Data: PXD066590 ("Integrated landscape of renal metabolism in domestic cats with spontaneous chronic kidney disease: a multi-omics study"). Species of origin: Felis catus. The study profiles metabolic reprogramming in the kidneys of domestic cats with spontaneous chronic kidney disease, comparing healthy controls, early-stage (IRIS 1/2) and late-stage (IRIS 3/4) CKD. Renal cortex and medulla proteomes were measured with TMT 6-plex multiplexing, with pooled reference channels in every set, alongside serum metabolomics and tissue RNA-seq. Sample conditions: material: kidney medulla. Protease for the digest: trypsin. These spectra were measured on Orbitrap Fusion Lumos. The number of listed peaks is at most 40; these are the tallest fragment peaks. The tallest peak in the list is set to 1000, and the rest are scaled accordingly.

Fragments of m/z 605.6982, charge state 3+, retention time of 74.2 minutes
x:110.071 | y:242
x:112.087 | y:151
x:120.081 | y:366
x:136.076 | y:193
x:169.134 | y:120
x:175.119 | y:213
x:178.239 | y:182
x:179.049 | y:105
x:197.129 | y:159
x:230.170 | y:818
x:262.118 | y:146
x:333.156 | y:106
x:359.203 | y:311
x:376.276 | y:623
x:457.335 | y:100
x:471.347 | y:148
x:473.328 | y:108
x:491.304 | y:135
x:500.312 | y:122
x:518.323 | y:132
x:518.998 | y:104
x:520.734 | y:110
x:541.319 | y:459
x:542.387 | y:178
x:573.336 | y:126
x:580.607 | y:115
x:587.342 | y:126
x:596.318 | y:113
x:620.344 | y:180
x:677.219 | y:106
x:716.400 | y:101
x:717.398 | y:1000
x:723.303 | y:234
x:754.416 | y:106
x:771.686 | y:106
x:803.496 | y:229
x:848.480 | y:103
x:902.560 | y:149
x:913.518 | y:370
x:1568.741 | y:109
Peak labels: y1 +K[TMT6plex] = 376.276, y2 +D = 491.304, y3 +E = 620.344, y4 +P = 717.398, y4(2+) = 359.203, y6 +PV = 913.518, b2 +FN = 262.118, b3 +A = 333.156, b5 +LK[TMT6plex] = 803.496, b6 +V = 902.560, b7(2+) +P = 500.312, int. VP-CO = 169.134, int. VP = 197.129, int. K[TMT6plex]V = 457.335, int. LK[TMT6plex] = 471.347, int. ALK[TMT6plex] = 542.387, imm(F) = 120.081, whole tag = 230.170
Best candidate: FNALK[TMT6plex]VPVPEDK[TMT6plex], almost certain
Explained intensity: 61%; Cleavages seen: 9 of 11; Source protein: ATP synthase subunit d, mitochondrial (ATP5PD, A0ABI8AKQ6); Taxon: Felis catus; Stretches of unproven order: F1-N2, L4-K5